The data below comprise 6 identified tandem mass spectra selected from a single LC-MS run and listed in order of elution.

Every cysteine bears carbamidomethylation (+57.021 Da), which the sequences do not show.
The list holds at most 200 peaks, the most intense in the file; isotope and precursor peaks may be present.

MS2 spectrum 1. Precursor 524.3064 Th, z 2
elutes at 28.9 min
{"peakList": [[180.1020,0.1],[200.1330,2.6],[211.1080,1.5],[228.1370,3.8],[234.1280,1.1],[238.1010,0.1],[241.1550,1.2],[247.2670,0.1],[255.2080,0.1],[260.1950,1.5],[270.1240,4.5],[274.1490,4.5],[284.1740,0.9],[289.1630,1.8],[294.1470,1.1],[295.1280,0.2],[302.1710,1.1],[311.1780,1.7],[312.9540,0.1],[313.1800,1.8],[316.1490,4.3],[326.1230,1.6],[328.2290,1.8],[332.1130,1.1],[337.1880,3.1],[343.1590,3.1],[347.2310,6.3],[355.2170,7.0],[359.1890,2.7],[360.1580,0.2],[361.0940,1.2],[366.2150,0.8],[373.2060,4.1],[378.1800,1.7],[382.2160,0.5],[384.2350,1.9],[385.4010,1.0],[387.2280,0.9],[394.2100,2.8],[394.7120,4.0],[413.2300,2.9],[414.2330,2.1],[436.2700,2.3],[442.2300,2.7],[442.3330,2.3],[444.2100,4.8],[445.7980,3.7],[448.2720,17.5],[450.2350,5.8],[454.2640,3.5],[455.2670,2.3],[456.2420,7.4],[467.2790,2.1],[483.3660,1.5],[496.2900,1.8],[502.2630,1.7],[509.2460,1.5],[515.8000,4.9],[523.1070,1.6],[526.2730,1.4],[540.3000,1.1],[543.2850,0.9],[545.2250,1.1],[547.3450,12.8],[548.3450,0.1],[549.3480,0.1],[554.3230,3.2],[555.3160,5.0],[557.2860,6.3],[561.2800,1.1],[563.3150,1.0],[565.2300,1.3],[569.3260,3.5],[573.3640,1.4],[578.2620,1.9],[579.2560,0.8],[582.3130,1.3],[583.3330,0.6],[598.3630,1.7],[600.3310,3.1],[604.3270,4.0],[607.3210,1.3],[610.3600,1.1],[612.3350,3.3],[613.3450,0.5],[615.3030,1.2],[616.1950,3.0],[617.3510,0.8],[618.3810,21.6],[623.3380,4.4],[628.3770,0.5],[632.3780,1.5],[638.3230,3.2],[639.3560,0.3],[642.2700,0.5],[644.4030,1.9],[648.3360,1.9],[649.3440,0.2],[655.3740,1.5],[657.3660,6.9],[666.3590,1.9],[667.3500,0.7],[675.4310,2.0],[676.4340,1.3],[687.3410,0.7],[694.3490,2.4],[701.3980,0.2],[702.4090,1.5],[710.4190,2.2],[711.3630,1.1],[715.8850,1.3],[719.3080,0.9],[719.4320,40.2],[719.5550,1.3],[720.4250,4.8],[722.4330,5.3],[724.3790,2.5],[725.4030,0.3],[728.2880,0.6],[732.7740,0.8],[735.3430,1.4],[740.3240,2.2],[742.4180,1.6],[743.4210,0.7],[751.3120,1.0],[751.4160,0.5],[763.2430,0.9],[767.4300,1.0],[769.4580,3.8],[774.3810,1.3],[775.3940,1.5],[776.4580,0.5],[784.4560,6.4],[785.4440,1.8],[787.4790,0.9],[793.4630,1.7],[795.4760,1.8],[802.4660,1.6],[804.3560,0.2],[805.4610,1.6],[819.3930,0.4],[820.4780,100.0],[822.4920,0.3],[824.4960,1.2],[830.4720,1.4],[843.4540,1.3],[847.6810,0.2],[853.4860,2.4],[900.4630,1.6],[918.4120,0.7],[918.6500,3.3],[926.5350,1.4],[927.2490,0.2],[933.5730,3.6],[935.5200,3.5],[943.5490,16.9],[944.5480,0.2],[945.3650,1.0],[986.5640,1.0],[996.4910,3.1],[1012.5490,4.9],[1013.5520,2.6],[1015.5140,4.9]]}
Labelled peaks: 260.1950 is y2 +IK, 347.2310 is y3 +S, 448.2720 is y4 +T, 547.3450 is y5 +V, 618.3810 is y6 +A, 719.4320 is y7 +T, 820.4780 is y8 +T, 933.5730 is y9 +L, 467.2790 is y9++, 228.1370 is b2 +NL, 600.3310 is b6, 702.4090 is y7-NH3, 802.4660 is y8-H2O, 211.1080 is b2-NH3, 582.3130 is b6-H2O, 515.8000 is prec-NH3++, 302.1710 is internal-TSI, 373.2060 is internal-TTAV, 548.3450 is y5 isotope, 549.3480 is y5 2nd isotope
Candidate: NLTTAVTSIK
Assignment confidence: 99%

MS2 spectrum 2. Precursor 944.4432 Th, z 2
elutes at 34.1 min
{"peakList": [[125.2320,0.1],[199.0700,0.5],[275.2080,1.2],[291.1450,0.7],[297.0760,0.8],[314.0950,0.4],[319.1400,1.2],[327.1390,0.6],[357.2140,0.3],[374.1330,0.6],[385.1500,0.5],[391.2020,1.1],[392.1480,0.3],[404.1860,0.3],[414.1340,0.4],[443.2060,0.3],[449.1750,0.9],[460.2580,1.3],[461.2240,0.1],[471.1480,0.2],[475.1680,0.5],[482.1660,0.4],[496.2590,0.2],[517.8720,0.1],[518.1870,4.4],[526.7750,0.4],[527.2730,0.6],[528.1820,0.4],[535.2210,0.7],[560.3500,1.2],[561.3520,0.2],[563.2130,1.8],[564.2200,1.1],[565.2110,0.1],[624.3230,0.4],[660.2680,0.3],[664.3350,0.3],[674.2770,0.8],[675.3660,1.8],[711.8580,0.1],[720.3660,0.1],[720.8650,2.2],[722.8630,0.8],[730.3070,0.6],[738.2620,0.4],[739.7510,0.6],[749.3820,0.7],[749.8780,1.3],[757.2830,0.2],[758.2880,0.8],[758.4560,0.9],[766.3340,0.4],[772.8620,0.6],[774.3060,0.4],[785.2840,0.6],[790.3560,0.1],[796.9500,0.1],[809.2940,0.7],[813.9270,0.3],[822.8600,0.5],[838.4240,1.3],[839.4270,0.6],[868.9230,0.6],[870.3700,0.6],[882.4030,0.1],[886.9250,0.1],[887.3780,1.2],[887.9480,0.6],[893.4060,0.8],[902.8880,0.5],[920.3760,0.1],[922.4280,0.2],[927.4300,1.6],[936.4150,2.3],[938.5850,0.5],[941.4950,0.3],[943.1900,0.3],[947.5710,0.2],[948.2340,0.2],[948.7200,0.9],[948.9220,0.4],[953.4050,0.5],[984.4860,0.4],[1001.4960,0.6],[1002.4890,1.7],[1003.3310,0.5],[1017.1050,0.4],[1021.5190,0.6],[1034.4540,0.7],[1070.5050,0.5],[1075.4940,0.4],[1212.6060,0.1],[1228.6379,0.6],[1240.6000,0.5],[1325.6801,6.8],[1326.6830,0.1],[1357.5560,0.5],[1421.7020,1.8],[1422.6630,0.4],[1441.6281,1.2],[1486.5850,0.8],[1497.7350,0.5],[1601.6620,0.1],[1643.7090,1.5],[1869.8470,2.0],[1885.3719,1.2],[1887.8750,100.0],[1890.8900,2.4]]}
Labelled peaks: 275.2080 is y2 +KK, 560.3500 is y5 +GLD, 675.3660 is y6 +D, 838.4240 is y7 +Y, 1001.4960 is y8 +Y, 1228.6379 is y10 +NI, 1325.6801 is y11 +P, 720.3660 is y12++ +N, 886.9250 is y15++ +EFG, 392.1480 is b3 +DEF, 449.1750 is b4 +G, 563.2130 is b5 +N, 660.2680 is b6 +P, 774.3060 is b7 +N, 887.3780 is b8 +I, 984.4860 is y8-NH3, 1421.7020 is y12-H2O, 1422.6630 is y12-NH3, 711.8580 is y12-NH3++, 374.1330 is b3-H2O, 757.2830 is b7-NH3, 870.3700 is b8-NH3, 1887.8750 is prec, 561.3520 is y5 isotope, 564.2200 is b5 isotope, 839.4270 is y7 isotope, 1326.6830 is y11 isotope
Candidate: DEFGNPNIYYDGLDKK
Assignment confidence: 90%

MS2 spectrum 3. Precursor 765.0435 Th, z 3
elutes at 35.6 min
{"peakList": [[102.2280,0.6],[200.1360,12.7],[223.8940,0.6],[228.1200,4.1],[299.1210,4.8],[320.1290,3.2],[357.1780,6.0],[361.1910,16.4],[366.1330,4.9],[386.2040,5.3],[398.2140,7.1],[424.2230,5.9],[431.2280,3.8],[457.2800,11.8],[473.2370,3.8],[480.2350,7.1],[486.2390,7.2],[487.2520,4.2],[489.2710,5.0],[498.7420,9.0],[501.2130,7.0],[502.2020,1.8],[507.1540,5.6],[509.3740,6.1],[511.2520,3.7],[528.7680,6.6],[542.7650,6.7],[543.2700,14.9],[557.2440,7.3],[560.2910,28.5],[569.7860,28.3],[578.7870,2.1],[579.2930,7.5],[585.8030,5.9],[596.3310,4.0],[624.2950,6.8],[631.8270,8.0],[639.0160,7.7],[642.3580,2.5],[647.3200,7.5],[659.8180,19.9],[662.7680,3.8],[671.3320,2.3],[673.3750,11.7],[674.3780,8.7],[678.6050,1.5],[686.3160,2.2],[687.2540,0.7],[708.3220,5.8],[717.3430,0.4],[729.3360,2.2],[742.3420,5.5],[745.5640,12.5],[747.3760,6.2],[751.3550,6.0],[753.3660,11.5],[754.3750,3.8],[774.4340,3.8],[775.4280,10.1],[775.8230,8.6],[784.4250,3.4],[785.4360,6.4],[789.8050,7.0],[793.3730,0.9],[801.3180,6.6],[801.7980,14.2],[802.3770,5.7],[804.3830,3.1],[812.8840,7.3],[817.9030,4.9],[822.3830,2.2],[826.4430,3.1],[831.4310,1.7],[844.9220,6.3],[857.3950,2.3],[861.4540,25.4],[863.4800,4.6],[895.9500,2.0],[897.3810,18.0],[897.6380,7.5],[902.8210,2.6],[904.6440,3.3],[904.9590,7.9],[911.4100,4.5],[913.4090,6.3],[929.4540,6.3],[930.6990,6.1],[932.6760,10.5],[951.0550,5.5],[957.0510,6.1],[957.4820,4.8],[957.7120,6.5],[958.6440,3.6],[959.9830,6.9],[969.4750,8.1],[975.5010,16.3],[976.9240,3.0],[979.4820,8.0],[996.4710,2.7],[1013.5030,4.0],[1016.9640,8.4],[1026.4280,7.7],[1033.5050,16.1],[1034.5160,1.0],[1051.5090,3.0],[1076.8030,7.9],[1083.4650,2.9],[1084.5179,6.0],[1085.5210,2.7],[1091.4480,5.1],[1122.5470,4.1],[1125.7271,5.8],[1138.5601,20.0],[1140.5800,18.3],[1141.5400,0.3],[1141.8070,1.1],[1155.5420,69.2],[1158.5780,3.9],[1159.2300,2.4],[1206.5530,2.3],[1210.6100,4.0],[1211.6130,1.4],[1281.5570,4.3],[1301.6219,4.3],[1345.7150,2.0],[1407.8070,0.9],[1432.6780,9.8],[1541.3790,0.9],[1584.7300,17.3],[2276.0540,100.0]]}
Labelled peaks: 560.2910 is y4, 673.3750 is y5 +L, 774.4340 is y6 +T, 861.4540 is y7 +S, 431.2280 is y7++, 975.5010 is y8 +N, 1138.5601 is y9 +Y, 569.7860 is y9++, 1033.5050 is y18++, 357.1780 is b3 +NLE, 671.3320 is b6 +EGK, 784.4250 is b7 +I, 1013.5030 is b9 +DN, 1084.5179 is b10 +A, 542.7650 is b10++, 1155.5420 is b11 +A, 659.8180 is b12++ +Y, 1432.6780 is b13 +N, 543.2700 is y4-NH3, 957.4820 is y8-H2O, 631.8270 is y11-H2O++, 895.9500 is y16-NH3++, 959.9830 is y17-H2O++, 996.4710 is b9-NH3, 498.7420 is b9-NH3++, 1301.6219 is b12-NH3, 708.3220 is b13-NH3++, 751.3550 is b14-H2O++, 802.3770 is b15-NH3++, 1051.5090 is b19-NH3++, 200.1360 is a2, 674.3780 is y5 isotope, 1085.5210 is b10 isotope
Candidate: NLEEGKIDNAAYNSTLAQWR
Assignment confidence: 99%

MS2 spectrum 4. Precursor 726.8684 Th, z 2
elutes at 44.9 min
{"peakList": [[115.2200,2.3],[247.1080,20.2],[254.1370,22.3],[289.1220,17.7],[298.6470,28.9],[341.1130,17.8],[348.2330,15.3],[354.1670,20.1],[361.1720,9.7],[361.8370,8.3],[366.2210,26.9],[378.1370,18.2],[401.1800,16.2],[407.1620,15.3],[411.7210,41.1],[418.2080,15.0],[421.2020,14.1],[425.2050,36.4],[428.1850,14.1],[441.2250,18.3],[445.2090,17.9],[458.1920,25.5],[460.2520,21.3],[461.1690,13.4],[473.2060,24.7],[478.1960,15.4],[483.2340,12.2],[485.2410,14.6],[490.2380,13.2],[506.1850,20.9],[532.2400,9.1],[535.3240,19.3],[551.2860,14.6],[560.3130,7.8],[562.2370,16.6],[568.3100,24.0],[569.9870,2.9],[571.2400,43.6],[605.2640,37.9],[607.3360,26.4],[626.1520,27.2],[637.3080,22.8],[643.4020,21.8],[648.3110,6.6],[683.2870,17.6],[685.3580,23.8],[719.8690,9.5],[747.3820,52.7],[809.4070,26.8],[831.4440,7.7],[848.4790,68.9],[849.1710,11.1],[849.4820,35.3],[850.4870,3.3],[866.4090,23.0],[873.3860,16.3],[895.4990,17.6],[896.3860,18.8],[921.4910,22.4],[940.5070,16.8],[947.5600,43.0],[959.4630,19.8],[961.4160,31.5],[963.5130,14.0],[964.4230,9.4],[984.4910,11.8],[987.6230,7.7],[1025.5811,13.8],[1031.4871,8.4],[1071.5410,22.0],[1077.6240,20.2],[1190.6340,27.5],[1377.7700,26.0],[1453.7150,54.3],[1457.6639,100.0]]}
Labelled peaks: 848.4790 is y7, 947.5600 is y8 +V, 1190.6340 is y11 +DGA, 378.1370 is b3 +FDD, 506.1850 is b5 +GA, 605.2640 is b6 +V, 831.4440 is y7-NH3, 478.1960 is a5, 849.4820 is y7 isotope, 850.4870 is y7 2nd isotope
Candidate: FDDGAVFVNEIVK
Assignment confidence: 90%

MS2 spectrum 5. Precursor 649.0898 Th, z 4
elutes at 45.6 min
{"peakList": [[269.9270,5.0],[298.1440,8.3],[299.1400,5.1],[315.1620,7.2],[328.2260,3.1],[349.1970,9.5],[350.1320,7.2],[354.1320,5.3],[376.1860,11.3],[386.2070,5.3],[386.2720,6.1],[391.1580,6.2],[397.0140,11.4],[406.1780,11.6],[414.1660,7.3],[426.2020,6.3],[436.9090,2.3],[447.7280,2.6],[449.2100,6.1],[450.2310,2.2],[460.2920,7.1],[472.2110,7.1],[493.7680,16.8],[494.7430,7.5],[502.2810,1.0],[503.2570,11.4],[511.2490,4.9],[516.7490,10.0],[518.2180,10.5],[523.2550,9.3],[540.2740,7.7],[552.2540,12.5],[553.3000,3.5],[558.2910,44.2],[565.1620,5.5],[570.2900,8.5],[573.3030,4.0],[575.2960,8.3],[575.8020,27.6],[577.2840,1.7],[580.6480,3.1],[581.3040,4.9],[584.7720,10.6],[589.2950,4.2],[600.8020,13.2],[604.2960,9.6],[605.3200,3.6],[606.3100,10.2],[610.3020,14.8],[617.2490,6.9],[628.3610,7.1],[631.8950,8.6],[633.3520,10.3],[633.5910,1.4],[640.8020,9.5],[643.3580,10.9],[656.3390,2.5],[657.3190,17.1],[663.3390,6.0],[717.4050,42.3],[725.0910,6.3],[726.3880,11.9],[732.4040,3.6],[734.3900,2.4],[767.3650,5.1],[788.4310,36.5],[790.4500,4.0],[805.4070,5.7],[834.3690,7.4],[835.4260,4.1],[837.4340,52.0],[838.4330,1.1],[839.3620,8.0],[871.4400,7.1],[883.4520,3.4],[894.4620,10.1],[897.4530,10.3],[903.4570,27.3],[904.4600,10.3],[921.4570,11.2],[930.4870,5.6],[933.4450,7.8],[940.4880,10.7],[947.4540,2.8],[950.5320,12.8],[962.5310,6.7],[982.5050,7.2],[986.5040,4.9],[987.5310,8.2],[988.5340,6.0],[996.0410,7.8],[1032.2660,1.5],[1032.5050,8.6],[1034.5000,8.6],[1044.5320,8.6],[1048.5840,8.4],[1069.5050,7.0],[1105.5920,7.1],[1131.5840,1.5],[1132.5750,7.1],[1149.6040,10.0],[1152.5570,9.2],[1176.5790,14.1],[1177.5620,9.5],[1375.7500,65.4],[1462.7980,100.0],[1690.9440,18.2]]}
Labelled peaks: 558.2910 is y5, 493.7680 is y10++, 1149.6040 is y11 +Y, 575.2960 is y11++, 1375.7500 is y13 +IL, 1462.7980 is y14 +S, 717.4050 is b7, 788.4310 is b8 +A, 903.4570 is b9 +D, 1032.5050 is b10 +E, 516.7490 is b10++, 1131.5840 is b11 +V, 315.1620 is y3-NH3, 540.2740 is y5-H2O, 1132.5750 is y11-NH3, 837.4340 is y16-NH3++, 894.4620 is y17-H2O++, 930.4870 is y18-NH3++, 386.2070 is b8-NH3++, 600.8020 is b12-H2O++, 904.4600 is b9 isotope
Candidate: KAFGAEIADEVSILYGGSVKPENAK
Assignment confidence: 90%

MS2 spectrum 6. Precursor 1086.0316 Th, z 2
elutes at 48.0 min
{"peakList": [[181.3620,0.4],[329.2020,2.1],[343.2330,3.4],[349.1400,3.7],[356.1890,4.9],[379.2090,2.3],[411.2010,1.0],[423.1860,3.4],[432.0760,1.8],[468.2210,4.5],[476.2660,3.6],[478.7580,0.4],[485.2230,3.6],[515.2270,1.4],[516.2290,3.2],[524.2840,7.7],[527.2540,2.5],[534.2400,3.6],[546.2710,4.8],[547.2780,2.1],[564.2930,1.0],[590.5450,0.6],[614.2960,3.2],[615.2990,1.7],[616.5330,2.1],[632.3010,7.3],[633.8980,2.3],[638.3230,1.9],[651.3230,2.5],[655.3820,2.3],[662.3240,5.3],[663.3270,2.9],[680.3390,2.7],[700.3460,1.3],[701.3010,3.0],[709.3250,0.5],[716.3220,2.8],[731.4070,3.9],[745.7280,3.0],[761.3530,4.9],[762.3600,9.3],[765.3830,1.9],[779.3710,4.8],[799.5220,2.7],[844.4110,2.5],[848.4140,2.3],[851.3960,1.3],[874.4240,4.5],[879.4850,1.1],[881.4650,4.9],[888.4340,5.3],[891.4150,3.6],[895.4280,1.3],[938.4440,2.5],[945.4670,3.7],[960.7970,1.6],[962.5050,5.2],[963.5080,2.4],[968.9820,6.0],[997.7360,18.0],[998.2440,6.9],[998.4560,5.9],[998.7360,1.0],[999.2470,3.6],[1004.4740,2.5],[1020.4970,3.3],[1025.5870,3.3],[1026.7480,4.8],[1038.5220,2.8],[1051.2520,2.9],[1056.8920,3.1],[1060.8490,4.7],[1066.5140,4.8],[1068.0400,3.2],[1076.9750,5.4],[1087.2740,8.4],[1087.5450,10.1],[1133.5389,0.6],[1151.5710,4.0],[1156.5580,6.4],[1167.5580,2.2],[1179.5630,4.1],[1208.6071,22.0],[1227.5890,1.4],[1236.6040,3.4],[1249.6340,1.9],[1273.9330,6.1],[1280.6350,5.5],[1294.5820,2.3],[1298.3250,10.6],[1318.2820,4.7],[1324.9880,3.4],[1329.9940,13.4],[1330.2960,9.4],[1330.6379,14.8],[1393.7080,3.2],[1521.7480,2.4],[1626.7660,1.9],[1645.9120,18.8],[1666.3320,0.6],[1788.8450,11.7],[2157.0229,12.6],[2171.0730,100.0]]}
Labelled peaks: 891.4150 is y8, 1151.5710 is y10 +FL, 1208.6071 is y11 +G, 1521.7480 is y14 +ELA, 968.9820 is y18++, 779.3710 is b7, 1020.4970 is b10 +LAG, 1167.5580 is b11 +F, 1280.6350 is b12 +L, 1133.5389 is y10-H2O, 632.3010 is b6-H2O, 761.3530 is b7-H2O, 874.4240 is b8-H2O, 945.4670 is b9-H2O
Candidate: SFNTTVELAGFLQTDASNQK
Assignment confidence: 90%

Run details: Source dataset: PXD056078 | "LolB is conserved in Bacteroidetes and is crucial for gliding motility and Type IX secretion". Organism of origin: Flavobacterium johnsoniae. Membranes pelleted by ultracentrifugation, inner membrane solubilized with N-lauroylsarcosine; FASP trypsin digestion; nanoElute2 60 min gradient, C18 25 cm column; timsTOF Pro PASEF; PEAKS label-free quantification. Digestion protease: trypsin. What were the spectra measured on? timsTOF Pro.